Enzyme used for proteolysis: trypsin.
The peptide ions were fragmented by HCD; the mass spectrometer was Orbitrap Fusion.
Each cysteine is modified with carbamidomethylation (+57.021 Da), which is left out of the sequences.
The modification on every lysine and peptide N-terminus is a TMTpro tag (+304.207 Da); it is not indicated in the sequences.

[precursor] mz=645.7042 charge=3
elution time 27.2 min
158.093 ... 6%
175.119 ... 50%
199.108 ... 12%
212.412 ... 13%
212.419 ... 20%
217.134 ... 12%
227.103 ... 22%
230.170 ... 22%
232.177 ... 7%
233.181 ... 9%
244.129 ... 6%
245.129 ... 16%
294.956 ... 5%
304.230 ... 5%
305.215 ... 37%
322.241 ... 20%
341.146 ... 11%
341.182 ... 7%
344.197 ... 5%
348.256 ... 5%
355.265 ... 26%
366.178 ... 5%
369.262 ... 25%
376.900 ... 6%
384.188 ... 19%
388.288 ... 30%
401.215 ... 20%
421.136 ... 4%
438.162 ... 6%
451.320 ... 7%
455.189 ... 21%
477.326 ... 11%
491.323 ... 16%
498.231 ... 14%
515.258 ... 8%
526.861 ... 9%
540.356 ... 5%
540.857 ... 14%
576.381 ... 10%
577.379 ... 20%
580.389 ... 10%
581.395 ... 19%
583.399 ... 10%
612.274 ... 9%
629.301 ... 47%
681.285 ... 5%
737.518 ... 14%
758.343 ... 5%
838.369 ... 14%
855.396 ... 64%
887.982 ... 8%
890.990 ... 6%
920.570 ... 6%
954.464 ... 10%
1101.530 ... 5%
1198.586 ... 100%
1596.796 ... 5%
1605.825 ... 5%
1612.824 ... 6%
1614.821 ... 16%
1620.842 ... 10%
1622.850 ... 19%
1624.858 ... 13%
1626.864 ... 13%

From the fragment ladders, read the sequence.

A neutral mass of 1934.091 Da follows from the precursor at m/z 645.7042 with charge 3+.

y series, C-terminal end first, starting from the mass of water plus a proton (19.018):
y1 175.119: +156.101 = R
y3 401.215: +226.096 = a gap that could be E + P
y4 515.258: +114.043 = N
y5 629.301: +114.043 = N
y6 758.343: +129.042 = E
y7 855.396: +97.053 = P
y8 954.464: +99.068 = V
y9 1101.530: +147.066 = F
y10 1198.586: +97.056 = P
Last y ion to MH+: 736.51 = K(+304.21) with the terminal +304.21

These steps get as far as KPFVPENN<226.096>R, leaving the gaps open.

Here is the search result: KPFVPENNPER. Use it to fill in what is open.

The gap of 226.096 is PE, calculated 226.095.
Total: 1934.087 Da calculated, 1934.091 Da from the precursor.

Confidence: 99%
Marked peaks: y1-NH3 at 158.093, y1 at 175.119, int(PE-CO) at 199.108, int(PF-CO) at 217.134, int(PE) at 227.103, int(PF) at 245.129, tag ion at 305.215, int(PEN) at 341.146, int(PFV) at 344.197, b1 2+ at 369.262, y3-NH3 at 384.188, y3 at 401.215, int(PENN) at 455.189, b3 2+ at 491.323, y4-NH3 at 498.231, y4 at 515.258, b4 2+ at 540.857, y5-NH3 at 612.274, y5 at 629.301, int(PENNPE) at 681.285, b1 at 737.518, y6 at 758.343, y7-NH3 at 838.369, y7 at 855.396, y8 at 954.464, y9 at 1101.530, y10 at 1198.586